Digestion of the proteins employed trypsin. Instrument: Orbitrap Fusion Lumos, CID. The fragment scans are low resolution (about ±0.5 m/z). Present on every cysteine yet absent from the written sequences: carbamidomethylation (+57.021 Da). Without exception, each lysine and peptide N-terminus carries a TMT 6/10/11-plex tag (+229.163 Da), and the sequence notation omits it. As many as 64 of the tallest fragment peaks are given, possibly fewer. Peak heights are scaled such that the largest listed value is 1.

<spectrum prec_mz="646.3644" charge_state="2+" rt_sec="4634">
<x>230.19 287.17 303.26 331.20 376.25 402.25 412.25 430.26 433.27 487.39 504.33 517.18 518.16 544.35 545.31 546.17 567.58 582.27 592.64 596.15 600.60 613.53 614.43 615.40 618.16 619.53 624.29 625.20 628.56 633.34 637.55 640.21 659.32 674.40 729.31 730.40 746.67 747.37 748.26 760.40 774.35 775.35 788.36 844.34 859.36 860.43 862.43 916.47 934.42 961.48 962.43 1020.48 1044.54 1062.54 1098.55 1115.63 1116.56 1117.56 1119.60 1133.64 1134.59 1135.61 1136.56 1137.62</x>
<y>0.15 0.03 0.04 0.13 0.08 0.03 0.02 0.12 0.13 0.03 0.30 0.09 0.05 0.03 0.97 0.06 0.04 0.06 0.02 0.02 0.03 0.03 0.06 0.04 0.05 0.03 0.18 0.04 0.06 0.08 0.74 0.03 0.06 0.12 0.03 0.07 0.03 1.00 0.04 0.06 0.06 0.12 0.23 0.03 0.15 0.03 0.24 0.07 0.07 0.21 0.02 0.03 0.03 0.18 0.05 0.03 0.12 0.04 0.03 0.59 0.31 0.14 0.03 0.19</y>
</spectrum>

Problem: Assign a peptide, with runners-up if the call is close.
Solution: TVDNEAGK
ID confidence: firm

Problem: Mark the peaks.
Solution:
mz,ion
376.25,y1
433.27,y2
504.33,y3
633.34,y4
747.37,y5
862.43,y6
961.48,y7
331.20,b1
430.26,b2
545.31,b3
659.32,b4
788.36,b5
859.36,b6
916.47,b7
729.31,y5-H2O
730.40,y5-NH3
844.34,y6-H2O
412.25,b2-H2O
303.26,a1
402.25,a2
517.18,a3
760.40,a5
637.55,prec-H2O++
546.17,b3 13C
748.26,y5 13C
860.43,b6 13C
962.43,y7 13C

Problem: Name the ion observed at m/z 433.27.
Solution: m/z 433.27 is y2: the last 2 residues (GK), charge 1+.

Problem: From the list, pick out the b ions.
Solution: b1, b2, b3, b4, b5, b6 and b7.

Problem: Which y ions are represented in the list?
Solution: y1, y2, y3, y4, y5, y6 and y7.